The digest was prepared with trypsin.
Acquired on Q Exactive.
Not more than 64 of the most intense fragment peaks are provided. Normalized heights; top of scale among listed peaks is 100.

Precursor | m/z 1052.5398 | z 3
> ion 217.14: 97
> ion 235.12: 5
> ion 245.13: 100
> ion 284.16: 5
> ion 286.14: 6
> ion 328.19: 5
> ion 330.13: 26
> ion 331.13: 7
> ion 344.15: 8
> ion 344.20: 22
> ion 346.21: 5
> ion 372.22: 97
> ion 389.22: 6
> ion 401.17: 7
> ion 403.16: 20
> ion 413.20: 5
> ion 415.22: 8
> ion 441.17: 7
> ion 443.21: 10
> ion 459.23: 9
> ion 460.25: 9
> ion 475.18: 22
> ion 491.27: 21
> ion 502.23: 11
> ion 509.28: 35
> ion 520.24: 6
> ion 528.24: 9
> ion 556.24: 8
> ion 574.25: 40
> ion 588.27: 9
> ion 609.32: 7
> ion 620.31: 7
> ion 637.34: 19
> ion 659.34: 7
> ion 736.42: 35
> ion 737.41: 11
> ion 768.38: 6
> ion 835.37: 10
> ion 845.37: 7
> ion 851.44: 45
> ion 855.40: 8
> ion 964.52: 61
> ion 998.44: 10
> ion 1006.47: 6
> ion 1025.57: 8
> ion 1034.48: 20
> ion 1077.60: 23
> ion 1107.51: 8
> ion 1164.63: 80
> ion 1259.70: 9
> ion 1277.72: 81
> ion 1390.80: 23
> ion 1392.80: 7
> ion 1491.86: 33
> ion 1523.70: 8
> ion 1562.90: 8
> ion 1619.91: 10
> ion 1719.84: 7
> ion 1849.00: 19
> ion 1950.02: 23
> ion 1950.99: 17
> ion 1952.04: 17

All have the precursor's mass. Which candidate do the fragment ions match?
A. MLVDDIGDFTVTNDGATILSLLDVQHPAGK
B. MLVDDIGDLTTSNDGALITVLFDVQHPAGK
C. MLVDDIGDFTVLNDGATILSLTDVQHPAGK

Option A.

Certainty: 99%
Ion assignments:
- 217.14: a2
- 235.12: internal HP
- 245.13: b2
- 286.14: internal DIG
- 328.19: internal LVD
- 330.13: internal VDD
- 331.13: internal TND
- 344.15: internal DDI
- 344.20: b3
- 372.22: y4
- 401.17: internal DDIG
- 443.21: internal LVDD
- 459.23: b4
- 509.28: y5
- 556.24: b5-H2O
- 574.25: b5
- 620.31: y6-NH3
- 637.34: y6
- 736.42: y7
- 851.44: y8
- 964.52: y9
- 1006.47: b9
- 1077.60: y10
- 1107.51: b10
- 1164.63: y11
- 1259.70: y12-H2O
- 1277.72: y12
- 1390.80: y13
- 1491.86: y14
- 1562.90: y15
- 1619.91: y16
- 1849.00: y18
- 1950.02: y19